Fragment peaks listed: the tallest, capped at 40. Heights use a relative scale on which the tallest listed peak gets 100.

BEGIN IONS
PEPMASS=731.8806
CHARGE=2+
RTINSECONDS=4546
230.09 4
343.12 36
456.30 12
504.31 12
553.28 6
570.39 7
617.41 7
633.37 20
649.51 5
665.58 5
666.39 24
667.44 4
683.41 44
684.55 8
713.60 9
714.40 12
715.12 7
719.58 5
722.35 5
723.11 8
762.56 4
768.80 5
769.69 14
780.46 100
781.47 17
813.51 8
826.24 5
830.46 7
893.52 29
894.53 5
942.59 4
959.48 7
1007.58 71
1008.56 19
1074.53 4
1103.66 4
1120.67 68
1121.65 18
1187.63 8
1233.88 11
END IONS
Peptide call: NDILNIFEDLTR [firm]
Elemental formula: C64H103N17O22 | Matched intensity: 89% | Bonds covered: 9 of 11 | Measured neutral mass: 1461.747 Da | Stretches of unproven order: N1-D2, T11-R12
Fragment assignments:
| m/z | ion |
|---|---|
| 230.09 | b(2) |
| 343.12 | b(3) |
| 456.30 | b(4) |
| 504.31 | y(4) |
| 553.28 | b(5)-NH3 |
| 570.39 | b(5) |
| 617.41 | y(10)^2 |
| 633.37 | y(5) |
| 666.39 | b(6)-NH3 |
| 667.44 | b(6)-NH3 13C |
| 683.41 | b(6) |
| 684.55 | b(6) 13C |
| 723.11 | p-H2O^2 |
| 762.56 | y(6)-H2O |
| 780.46 | y(6) |
| 781.47 | y(6) 13C |
| 813.51 | b(7)-NH3 |
| 830.46 | b(7) |
| 893.52 | y(7) |
| 894.53 | y(7) 13C |
| 942.59 | b(8)-NH3 |
| 959.48 | b(8) |
| 1007.58 | y(8) |
| 1008.56 | y(8) 13C |
| 1074.53 | b(9) |
| 1103.66 | y(9)-NH3 |
| 1120.67 | y(9) |
| 1121.65 | y(9) 13C |
| 1187.63 | b(10) |
| 1233.88 | y(10) |

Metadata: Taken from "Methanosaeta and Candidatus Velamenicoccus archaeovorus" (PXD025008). Sample conditions: run type: fraction series; organism: Methanosaeta and Candidatus Velamenicoccus archaeovorus (enrichment culture); material: cells; medium: methanogenic medium with limonene as carbon source; extract: 10 000 S pellet (10kS cells); fraction: gel slice 10. Proteins were proteolysed with trypsin. The peptide ions were fragmented by CID; the mass spectrometer was LTQ Orbitrap Velos. Fragment m/z values are accurate only to about 0.5.